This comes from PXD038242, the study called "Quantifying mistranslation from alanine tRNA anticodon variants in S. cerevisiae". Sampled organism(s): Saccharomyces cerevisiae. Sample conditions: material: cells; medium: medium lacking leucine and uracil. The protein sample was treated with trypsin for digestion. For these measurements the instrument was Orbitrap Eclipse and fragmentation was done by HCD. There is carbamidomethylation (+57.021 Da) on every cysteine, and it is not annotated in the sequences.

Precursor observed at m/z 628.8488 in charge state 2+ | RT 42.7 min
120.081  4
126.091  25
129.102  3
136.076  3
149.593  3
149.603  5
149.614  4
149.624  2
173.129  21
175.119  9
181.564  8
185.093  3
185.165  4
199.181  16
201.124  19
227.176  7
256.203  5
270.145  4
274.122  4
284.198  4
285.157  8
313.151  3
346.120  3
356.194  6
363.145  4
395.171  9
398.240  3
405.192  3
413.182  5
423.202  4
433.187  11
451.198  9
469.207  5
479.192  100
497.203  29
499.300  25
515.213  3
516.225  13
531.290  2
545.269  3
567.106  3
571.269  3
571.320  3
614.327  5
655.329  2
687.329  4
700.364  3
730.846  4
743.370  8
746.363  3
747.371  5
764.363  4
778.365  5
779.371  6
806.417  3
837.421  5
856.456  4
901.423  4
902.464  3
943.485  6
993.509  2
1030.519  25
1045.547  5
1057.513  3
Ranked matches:
#1 ILSSLEDPQVR: secure
Modified residues: none; Calculated mass: 1255.6772 Da; Precursor mass error: +4.6 ppm; Precursor neutral mass: 1255.683 Da; Specificity: one end was not made by the enzyme
Interpreted peaks: 175.12 y1; 199.18 a2; 227.18 b2; 499.30 y4; 614.33 y5; 743.37 y6; 856.46 y7; 943.49 y8; 1030.52 y9